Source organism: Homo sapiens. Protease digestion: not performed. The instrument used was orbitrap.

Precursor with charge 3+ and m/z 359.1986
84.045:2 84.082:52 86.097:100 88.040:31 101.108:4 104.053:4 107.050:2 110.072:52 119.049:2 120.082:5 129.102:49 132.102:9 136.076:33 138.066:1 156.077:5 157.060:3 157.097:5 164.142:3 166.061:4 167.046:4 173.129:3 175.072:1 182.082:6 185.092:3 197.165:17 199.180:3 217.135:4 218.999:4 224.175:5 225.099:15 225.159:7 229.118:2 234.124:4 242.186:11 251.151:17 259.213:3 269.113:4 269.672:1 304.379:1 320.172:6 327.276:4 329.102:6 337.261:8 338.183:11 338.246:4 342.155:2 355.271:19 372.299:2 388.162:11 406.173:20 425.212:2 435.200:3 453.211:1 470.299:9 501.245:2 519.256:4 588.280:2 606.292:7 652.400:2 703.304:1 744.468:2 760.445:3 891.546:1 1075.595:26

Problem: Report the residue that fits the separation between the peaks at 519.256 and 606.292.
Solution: The separation is 87.036, consistent with serine (S) at residue mass 87.032.

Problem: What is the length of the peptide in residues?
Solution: 9 residues long.

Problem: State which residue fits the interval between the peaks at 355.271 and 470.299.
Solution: Subtraction gives 115.028, which matches the residue mass of aspartate (D) (115.027).

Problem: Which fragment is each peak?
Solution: imm K-NH3 at 84.082, imm L/I at 86.097, imm D at 88.040, a1 at 101.108, imm H at 110.072, imm Y at 136.076, y1 at 182.082, b2-H2O at 224.175, internal HS at 225.099, b2-NH3 at 225.159, internal ID at 229.118, b2 at 242.186, internal LH at 251.151, y2 at 269.113, internal SLH-H2O at 320.172, a3 at 327.276, b3-H2O at 337.261, internal SLH at 338.183, b3-NH3 at 338.246, b3 at 355.271, y3-H2O at 388.162, y3 at 406.173, internal SLHS at 425.212, internal DSLH at 453.211, b4 at 470.299, y4-H2O at 501.245, y4 at 519.256, y5-H2O at 588.280, y5 at 606.292, b6-H2O at 652.400, y6-H2O at 703.304

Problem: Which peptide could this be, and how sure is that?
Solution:
1. KLIDSLHSY	99%

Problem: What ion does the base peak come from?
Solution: The signal at m/z 86.097 corresponds to imm L/I, namely the immonium ion of leucine or isoleucine.

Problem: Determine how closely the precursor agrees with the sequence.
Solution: m/z calculated: 359.1976. Resulting error: +2.8 ppm.